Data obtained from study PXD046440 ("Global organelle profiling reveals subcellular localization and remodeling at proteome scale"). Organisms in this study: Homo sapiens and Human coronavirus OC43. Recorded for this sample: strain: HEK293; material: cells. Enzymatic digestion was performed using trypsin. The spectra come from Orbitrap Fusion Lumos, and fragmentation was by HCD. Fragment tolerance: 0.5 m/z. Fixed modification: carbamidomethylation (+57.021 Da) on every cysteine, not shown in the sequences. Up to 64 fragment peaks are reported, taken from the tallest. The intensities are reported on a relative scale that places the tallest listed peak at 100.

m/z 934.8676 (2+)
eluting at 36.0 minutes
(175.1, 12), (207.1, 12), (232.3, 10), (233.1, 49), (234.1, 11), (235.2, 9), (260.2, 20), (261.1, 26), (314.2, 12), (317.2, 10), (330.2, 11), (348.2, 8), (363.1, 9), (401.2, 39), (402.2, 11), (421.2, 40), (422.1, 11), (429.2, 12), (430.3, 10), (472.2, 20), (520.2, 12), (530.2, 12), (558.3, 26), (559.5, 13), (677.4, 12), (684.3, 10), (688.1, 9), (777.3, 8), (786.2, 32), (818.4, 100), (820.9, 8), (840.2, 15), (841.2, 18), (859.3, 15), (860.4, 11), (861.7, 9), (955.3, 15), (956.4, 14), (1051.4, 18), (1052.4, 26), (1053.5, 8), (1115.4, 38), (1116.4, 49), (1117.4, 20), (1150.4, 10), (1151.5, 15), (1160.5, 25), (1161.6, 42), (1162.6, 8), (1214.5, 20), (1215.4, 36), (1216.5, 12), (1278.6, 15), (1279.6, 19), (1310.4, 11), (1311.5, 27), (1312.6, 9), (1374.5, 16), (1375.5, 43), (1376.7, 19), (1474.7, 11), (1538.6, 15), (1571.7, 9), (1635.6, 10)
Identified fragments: 175.1 y1 +R, 401.2 y3 +PE, 530.2 y4 +E, 677.4 y5 +M[Oxidation], 840.2 y6 +Y, 955.3 y7 +D, 1115.4 y8 +C, 558.3 y8^2, 1214.5 y9 +V, 1374.5 y10 +C, 314.2 b3-H2O, 207.1 a2, 1311.5 a10, 402.2 y3 M+1
What it could be:
1) FSPYCVCDYM[Oxidation]EPER	very strong, 99%
Formula: C80H113N19O27S3; Backbone bonds with an ion: 9 of 13; Species: Homo sapiens; Residues the ladder does not order: F1-Y4, P12-E13